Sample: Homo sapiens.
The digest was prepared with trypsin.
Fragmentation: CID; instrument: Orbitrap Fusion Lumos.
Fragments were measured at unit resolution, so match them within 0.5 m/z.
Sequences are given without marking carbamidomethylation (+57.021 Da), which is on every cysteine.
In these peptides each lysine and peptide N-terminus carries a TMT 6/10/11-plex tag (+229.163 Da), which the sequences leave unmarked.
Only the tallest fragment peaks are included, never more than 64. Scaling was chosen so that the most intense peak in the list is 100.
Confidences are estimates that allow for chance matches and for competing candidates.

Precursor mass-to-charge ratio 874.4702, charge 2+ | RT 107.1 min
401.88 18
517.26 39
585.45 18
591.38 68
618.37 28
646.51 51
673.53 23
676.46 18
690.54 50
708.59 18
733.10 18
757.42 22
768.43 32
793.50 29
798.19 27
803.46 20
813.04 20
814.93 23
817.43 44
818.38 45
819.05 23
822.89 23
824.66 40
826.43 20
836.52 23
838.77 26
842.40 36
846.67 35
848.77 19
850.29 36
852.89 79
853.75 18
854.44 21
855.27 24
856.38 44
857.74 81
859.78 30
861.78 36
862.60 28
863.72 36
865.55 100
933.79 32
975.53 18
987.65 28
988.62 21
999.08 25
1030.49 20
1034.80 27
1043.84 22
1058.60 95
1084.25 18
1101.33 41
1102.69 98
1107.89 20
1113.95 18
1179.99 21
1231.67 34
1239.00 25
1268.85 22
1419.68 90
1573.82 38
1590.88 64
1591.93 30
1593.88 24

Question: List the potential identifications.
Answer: VGMEGGGLGAPLAAYR
Probability correct: 99%
Close rivals: none

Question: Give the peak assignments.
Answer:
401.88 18 ?
517.26 39 b3
585.45 18 ?
591.38 68 ?
618.37 28 a4
646.51 51 b4
673.53 23 ?
676.46 18 ?
690.54 50 y6
708.59 18 ?
733.10 18 ?
757.42 22 ?
768.43 32 ?
793.50 29 ?
798.19 27 ?
803.46 20 ?
813.04 20 ?
814.93 23 ?
817.43 44 b7
818.38 45 y8
819.05 23 ?
822.89 23 ?
824.66 40 ?
826.43 20 ?
836.52 23 ?
838.77 26 ?
842.40 36 ?
846.67 35 ?
848.77 19 ?
850.29 36 ?
852.89 79 ?
853.75 18 ?
854.44 21 ?
855.27 24 ?
856.38 44 ?
857.74 81 ?
859.78 30 ?
861.78 36 ?
862.60 28 ?
863.72 36 ?
865.55 100 prec-H2O²⁺
933.79 32 ?
975.53 18 ?
987.65 28 b9
988.62 21 ?
999.08 25 ?
1030.49 20 ?
1034.80 27 ?
1043.84 22 ?
1058.60 95 b10
1084.25 18 ?
1101.33 41 ?
1102.69 98 y12
1107.89 20 ?
1113.95 18 ?
1179.99 21 ?
1231.67 34 y13
1239.00 25 ?
1268.85 22 b12
1419.68 90 y15
1573.82 38 b15
1590.88 64 ?
1591.93 30 ?
1593.88 24 ?

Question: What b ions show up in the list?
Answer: b3, b4, b7, b9, b10, b12 and b15.

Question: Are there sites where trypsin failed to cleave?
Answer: Missed cleavages: none.

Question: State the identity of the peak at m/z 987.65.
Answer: Peak at m/z 987.65, assigned b9: the first 9 residues (VGMEGGGLG), charge 1+.

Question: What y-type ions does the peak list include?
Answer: y6, y8, y12, y13 and y15.